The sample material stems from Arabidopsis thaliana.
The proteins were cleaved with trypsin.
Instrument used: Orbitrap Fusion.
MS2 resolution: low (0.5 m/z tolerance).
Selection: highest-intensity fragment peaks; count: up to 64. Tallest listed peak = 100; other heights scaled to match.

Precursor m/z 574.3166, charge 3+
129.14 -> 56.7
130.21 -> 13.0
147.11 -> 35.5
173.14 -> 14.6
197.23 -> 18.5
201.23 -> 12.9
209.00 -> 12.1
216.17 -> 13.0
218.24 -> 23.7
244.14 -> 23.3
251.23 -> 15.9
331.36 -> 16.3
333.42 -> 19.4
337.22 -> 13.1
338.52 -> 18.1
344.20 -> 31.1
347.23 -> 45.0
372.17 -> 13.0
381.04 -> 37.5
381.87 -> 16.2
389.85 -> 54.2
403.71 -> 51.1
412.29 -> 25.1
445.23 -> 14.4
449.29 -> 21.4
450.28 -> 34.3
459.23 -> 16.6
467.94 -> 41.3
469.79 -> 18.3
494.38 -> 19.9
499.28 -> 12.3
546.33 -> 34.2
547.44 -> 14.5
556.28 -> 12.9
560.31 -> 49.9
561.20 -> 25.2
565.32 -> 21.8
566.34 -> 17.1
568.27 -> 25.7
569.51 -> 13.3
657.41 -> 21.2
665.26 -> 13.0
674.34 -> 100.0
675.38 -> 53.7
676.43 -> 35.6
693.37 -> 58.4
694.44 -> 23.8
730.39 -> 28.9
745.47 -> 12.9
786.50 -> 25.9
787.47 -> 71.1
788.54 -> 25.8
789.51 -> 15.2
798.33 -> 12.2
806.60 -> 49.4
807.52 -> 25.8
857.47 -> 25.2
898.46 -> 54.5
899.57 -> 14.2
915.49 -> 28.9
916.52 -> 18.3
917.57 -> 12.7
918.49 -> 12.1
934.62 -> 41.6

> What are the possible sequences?
KAHLNEIQINGGDIAK
Match confidence: 99%

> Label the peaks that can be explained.
y1-H2O (129.14); y1 (147.11); y2 (218.24); y3 (331.36); b3 (337.22); b6²⁺ (347.23); b7²⁺ (403.71); b4 (450.28); b8²⁺ (467.94); b5-H2O (546.33); b5-H2O 13C (547.44); y6 (560.31); y7 (674.34); y7 13C (675.38); b6 (693.37); b6 13C (694.44); y8 (787.47); y8 13C (788.54); b7 (806.60); b7 13C (807.52); y9 (915.49); b8 (934.62)

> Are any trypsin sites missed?
The number of missed sites is 1: after K1.

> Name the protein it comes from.
Large ribosomal subunit protein uL3y (ARP2, P22738), residues 178 to 193; number of other genes with the same peptide: 4.

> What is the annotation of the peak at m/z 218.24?
The peak at m/z 218.24 belongs to y2, i.e. the last 2 residues (AK), charge 1+.

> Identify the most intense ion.
The peak at m/z 674.34 is assigned to y7, which represents the last 7 residues (NGGDIAK), charge 1+.